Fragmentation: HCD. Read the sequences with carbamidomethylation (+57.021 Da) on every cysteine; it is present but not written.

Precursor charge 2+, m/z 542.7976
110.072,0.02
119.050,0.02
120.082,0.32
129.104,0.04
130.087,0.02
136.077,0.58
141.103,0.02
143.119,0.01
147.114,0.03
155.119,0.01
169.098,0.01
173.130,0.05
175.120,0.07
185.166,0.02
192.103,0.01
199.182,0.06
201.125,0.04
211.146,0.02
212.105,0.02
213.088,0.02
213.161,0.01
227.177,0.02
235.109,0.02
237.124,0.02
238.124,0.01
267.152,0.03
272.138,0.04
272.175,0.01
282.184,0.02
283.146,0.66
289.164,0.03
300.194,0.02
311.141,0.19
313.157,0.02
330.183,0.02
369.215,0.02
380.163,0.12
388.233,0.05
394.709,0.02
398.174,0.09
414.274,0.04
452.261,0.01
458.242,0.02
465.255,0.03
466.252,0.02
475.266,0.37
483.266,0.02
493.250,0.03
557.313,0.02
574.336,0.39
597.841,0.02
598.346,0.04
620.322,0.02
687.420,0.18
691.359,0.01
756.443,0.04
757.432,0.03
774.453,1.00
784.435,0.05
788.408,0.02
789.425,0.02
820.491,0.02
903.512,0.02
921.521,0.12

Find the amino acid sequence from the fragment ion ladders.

Precursor m/z = 542.7976, charge = 2+, neutral mass = 1083.581 Da.

y series | from C-terminus | start H2O + H+ (19.018):
y1 175.120: +156.102 = R
y2 289.164: +114.044 = N
y3 388.233: +99.069 = V
y4 475.266: +87.033 = S
y5 574.336: +99.070 = V
y6 687.420: +113.084 = L/I
y7 774.453: +87.033 = S
y8 921.521: +147.068 = F
Last y ion to MH+: 163.07 = Y

Reading the b ions from the N-terminus, with a proton (1.007) as the start:
b2 311.141: +310.134 = a gap (could be F + Y, in either order)
b3 398.174: +87.033 = S

Record: peptide YFSLVSVNR, matched; mass 1083.571 Da, calculated. The masses do not tell L from I, so that choice is not read from the ladders.

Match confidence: near certain
Ion assignments:
y7 774.453
a2 283.146
Imm-Y 136.077
y5 574.336
y4 475.266
Imm-F 120.082
b2 311.141
y6 687.420
b3-H2O 380.163
y8 921.521
b3 398.174
y1 175.120
y3 388.233
internal SL-CO 173.130
internal SL 201.125
y7-H2O 756.443
y2-NH3 272.138
y7-NH3 757.432
b4-H2O 493.250
y2 289.164
internal FS 235.109
internal SLV 300.194
internal SLV-H2O 282.184
y4-NH3 458.242
internal LV-CO 185.166
y8-H2O 903.512
y5-NH3 557.313
y8-H2O(2+) 452.261
internal LV 213.161